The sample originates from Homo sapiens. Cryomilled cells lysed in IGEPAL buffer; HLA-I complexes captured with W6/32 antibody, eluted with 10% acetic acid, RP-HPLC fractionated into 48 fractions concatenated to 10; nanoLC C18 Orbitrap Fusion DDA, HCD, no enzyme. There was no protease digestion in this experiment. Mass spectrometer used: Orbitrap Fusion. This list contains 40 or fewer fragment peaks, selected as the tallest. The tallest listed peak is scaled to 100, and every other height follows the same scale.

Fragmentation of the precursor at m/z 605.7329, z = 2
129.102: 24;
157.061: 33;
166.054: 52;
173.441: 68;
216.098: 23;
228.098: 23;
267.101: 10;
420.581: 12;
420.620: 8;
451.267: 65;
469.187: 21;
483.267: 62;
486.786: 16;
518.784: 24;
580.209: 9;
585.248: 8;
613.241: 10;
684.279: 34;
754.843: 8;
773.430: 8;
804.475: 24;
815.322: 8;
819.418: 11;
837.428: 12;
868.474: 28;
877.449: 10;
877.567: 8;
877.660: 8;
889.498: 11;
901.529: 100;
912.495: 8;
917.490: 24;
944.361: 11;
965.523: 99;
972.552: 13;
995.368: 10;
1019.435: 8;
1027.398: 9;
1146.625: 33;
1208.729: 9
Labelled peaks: 166.054 (y(1)); 267.101 (y(2)); 995.368 (y(8)); 216.098 (b(2)); 613.241 (b(5)); 684.279 (b(6)); 815.322 (b(7)); 944.361 (b(8)); 580.209 (y(5)-H2O); 1027.398 (b(9)-H2O); 585.248 (a(5))
Putative IDs: {"SQMEHAMETM(ox)": "98%"}
Calculated mass: 1209.4464 Da; Precursor error: +4.0 ppm; Intensity explained: 19%; Bond coverage: 6 of 9; From protein: Protein S100-A10 (S100A10, P60903); Residues: 3-12; Stretches of unproven order: S1-Q2, M3-H5